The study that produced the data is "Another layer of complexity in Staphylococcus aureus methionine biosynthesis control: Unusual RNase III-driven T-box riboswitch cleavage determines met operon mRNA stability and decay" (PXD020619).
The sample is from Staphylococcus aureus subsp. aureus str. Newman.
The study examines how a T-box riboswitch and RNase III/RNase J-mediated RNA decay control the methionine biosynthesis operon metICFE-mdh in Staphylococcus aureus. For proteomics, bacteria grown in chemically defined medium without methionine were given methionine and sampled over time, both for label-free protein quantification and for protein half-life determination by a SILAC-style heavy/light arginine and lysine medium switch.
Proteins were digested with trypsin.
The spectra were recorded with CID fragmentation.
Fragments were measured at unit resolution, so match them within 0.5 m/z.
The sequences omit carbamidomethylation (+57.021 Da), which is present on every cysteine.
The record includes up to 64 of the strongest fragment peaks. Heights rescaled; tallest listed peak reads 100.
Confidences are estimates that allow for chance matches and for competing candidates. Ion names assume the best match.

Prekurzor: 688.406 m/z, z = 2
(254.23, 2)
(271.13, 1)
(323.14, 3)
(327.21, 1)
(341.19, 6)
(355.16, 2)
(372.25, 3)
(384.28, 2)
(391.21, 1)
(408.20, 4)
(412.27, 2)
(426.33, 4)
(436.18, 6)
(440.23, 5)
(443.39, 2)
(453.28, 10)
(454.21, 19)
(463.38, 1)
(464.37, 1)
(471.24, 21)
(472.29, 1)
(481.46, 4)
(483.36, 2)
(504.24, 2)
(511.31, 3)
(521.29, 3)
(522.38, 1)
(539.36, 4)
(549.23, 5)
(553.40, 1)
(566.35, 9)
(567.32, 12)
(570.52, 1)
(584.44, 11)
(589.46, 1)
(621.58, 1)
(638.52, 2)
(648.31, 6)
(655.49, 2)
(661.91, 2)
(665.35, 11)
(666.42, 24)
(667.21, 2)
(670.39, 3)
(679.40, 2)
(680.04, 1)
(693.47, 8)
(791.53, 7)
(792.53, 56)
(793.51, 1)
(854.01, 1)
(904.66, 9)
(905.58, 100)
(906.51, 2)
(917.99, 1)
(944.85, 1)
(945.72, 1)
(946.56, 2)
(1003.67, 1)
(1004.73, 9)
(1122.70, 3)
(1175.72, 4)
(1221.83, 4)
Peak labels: 905.58 [y8+] | 792.53 [y7+] | 666.42 [b7-NH3+] | 471.24 [b5+] | 454.21 [b5-NH3+] | 567.32 [b6-NH3+] | 584.44 [b6+] | 665.35 [b7-H2O+] | 453.28 [b5-H2O+] | 566.35 [b6-H2O+] | 1004.73 [y9+] | 693.47 [y6+] | 1221.83 [b12+] | 481.46 [y4+] | 1175.72 [y11+] | 372.25 [b4+] | 1122.70 [b11+] | 655.49 [a7+] | 443.39 [a5+] | 906.51 [y8+ 13C] | 254.23 [y2+] | 472.29 [b5+ 13C] | 793.51 [y7+ 13C]
Candidates:
1. SLGNVIVPDQVVK[+8.0142] (prob. 0.99)
Modified residues: a heavy SILAC label on K13
Chemical formula: C55[13C]6H106N14[15N]2O19
Calculated monoisotopic mass: 1374.7962 Da
Cleavages seen: 8 of 12
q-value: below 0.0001